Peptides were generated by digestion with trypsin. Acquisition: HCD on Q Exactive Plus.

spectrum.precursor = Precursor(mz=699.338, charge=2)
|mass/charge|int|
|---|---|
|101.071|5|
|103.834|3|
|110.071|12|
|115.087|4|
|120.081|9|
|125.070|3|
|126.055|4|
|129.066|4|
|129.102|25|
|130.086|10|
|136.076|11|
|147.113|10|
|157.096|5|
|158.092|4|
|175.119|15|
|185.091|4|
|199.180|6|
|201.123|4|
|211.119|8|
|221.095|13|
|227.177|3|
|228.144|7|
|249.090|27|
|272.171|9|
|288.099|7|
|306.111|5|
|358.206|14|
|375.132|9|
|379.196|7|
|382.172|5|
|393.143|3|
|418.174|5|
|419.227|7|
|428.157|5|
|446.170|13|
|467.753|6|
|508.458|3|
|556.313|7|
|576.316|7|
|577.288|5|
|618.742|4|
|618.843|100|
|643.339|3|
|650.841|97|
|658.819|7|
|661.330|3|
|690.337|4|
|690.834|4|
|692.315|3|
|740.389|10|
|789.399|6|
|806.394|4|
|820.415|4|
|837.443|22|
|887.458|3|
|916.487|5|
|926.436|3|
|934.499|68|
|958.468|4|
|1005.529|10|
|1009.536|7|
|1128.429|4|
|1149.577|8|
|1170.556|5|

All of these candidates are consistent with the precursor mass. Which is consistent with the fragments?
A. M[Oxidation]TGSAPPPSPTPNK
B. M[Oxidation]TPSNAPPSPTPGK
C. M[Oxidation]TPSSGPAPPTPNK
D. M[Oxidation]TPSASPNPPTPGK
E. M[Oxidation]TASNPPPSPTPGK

Candidate A. Matched b and y ion counts: 14 for A, 3 for B, 5 for C, 3 for D and 3 for E.

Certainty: secure
Identified fragments:
mz,ion
934.499,y9
249.090,b2
129.102,y1-H2O
837.443,y8
358.206,y3
446.170,b5-H2O
221.095,a2
740.389,y7
147.113,y1
130.086,y1-NH3
1005.529,y10
375.132,b4-H2O
1149.577,y12
288.099,b3-H2O
379.196,internal PPPS
419.227,y8++
556.313,y5
467.753,y9++
916.487,y9-H2O
306.111,b3
185.091,b2-CH4SO
690.834,prec-NH3++
820.415,y8-NH3
690.337,prec-H2O++
643.339,y6
393.143,b4